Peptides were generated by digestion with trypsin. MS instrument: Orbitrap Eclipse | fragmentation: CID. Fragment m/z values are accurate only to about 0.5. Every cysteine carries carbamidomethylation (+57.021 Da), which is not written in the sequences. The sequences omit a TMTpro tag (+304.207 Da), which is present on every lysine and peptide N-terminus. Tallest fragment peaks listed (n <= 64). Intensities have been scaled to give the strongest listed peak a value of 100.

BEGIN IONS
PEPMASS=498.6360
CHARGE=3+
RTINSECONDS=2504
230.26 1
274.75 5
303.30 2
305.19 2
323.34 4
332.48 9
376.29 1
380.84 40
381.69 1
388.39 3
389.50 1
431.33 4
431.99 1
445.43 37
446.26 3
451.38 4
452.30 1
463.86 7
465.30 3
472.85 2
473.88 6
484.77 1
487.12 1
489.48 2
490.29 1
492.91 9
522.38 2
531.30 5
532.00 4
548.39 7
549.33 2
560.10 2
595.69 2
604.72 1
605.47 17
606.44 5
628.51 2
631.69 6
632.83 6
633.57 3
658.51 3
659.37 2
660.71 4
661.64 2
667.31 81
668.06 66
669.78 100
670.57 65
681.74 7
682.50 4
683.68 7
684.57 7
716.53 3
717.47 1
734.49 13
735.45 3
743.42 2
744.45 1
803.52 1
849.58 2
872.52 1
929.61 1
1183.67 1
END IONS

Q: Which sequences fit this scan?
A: AIRDEGPK, very strong

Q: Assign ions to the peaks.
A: 274.75 = y2++; 303.30 = y3++; 323.34 = b3++; 380.84 = b4++; 445.43 = b5++; 451.38 = y1; 452.30 = y1 isotope; 473.88 = b6++; 489.48 = b2; 492.91 = parent-H2O+++; 531.30 = y2-NH3; 548.39 = y2; 549.33 = y2 isotope; 605.47 = y3; 606.44 = y3 isotope; 716.53 = y4-H2O; 717.47 = y4-H2O isotope; 734.49 = y4; 735.45 = y4 isotope

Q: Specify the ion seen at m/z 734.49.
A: m/z 734.49 = y4; the last 4 residues (EGPK), charge 1+.

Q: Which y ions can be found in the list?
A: y1, y2, y3 and y4.

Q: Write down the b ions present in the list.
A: b2, b3, b4, b5 and b6.